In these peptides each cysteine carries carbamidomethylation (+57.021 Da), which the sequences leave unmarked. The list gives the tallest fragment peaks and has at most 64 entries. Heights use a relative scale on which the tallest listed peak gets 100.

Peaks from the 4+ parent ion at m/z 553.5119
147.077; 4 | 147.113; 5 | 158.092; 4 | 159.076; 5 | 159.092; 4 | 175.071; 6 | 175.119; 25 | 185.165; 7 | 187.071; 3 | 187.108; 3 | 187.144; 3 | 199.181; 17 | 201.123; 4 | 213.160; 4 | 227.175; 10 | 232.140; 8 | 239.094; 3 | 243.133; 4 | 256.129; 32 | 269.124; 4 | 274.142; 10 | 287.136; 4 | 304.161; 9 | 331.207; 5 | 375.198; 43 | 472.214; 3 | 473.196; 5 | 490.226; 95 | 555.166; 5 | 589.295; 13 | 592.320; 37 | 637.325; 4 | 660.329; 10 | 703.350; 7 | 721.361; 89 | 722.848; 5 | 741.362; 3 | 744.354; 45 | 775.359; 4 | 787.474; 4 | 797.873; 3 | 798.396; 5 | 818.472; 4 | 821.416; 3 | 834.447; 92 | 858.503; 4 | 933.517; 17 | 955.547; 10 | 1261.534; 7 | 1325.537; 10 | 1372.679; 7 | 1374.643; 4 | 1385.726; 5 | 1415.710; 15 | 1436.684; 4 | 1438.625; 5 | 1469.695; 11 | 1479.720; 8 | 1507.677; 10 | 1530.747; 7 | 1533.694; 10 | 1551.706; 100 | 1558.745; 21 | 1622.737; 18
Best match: ILLQGTPVAQM(ox)TEDAVDAER with a calcium ion in place of two protons (+37.947 Da) (unlocalised) (confidence 0.30) / ILLQGTP(ox)VAQMTEDAVDAER with a calcium ion in place of two protons (+37.947 Da); the site is not settled (confidence 0.10)
The peaks do not settle the modification site.
Precursor neutral mass: 2210.018 Da
What each peak is (first sequence): [(1551.706, "b14+"), (490.226, "y4+"), (375.198, "y3+"), (256.129, "GTP internal"), (175.119, "y1+"), (1558.745, "b15-CH4SO+"), (1622.737, "b15+"), (199.181, "a2+"), (589.295, "y5+"), (1533.694, "b14-H2O+"), (660.329, "y6+"), (227.175, "b2+"), (304.161, "y2+"), (1372.679, "b13-CH4SO+"), (473.196, "y4-NH3+"), (159.076, "GT internal"), (158.092, "y1-NH3+"), (775.359, "y7+"), (1436.684, "b13+"), (287.136, "y2-NH3+"), (472.214, "y4-H2O+"), (187.071, "DA internal")]

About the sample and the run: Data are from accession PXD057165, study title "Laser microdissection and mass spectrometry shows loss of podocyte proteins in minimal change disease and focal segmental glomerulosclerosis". Taxonomy: Homo sapiens. Observational proteomic study comparing podocyte proteins in laser-microdissected glomeruli from kidney biopsies of adults with minimal change disease and primary focal segmental glomerulosclerosis against membranous nephropathy (proteinuric control) and time-zero kidney transplant biopsies (nonproteinuric control). Each case was processed and analysed separately by label-free LC-MS/MS. Sample conditions: material: kidney glomeruli (laser-microdissected, FFPE biopsy); clinical group: membranous nephropathy. Digestion enzyme: trypsin. Tandem mass spectra were obtained on Q Exactive.